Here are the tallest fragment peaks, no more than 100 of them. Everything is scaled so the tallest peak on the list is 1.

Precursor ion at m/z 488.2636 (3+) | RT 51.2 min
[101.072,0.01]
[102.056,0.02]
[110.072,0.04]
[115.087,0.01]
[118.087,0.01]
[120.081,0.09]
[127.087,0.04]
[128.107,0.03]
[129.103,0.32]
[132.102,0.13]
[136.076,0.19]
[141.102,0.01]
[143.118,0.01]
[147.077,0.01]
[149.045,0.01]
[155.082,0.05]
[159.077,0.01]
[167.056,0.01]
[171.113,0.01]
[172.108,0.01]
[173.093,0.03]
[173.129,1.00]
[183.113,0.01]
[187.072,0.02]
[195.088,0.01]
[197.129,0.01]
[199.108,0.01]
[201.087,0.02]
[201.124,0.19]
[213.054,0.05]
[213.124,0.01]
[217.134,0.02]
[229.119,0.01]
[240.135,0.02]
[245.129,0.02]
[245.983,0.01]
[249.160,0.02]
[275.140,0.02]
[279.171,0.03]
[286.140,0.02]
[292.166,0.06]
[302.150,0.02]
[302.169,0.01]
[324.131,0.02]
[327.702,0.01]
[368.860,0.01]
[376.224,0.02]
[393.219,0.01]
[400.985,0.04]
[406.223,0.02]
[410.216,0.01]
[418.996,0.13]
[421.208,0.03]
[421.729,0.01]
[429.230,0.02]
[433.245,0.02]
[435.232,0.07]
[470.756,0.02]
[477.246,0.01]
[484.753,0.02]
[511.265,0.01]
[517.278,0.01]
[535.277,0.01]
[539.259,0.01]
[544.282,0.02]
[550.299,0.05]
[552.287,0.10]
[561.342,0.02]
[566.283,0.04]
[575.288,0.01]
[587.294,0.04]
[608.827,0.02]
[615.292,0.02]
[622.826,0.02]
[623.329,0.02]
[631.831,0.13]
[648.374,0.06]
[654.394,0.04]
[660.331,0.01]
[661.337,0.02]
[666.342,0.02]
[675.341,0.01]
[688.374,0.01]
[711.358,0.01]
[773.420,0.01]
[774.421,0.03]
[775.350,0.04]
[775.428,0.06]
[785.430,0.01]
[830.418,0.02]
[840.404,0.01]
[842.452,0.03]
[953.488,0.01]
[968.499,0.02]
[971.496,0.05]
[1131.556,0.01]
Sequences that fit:
* SLYKEGHSKGPFL 99%
Modified residues: none
Calculated monoisotopic mass: 1461.7616 Da
Explained intensity: 61%
Cleavages seen: 12 of 12
Protein: Chromodomain-helicase-DNA-binding protein 4 (CHD4, Q14839)
Protein positions: 767-779
Annotated peaks: immonium E at 102.056; immonium H at 110.072; immonium F at 120.081; int GP-CO at 127.087; y1 at 132.102; immonium Y at 136.076; int GP at 155.082; int EG-CO at 159.077; a2 at 173.129; b2-H2O at 183.113; int EG at 187.072; int GH at 195.088; b2 at 201.124; int PF-CO at 217.134; int PF at 245.129; y2 at 279.171; int YK at 292.166; int GPF at 302.150; int EGH at 324.131; y3 at 376.224; y7(2+) at 393.219; int GHSK at 410.216; int YKE at 421.208; y8(2+) at 421.729; y4 at 433.245; y9-H2O(2+) at 477.246; b10-H2O(2+) at 535.277; b10(2+) at 544.282; y10(2+) at 550.299; y5 at 561.342; y11-H2O(2+) at 622.826; y11-H2O(2+)+i at 623.329; y11(2+) at 631.831; y6 at 648.374; b6-H2O at 660.331; b12(2+) at 666.342; y12(2+) at 688.374; y7 at 785.430; y8 at 842.452; y9-H2O at 953.488; y9 at 971.496

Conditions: The biological source of the sample is Homo sapiens. Recorded for this sample: strain: HAP1; material: cultured cells; extract: HLA class I immunopeptides (W6/32 immunoprecipitation). The experiment did not involve protease digestion of the sample. Instrument = Q Exactive HF; fragmentation = HCD.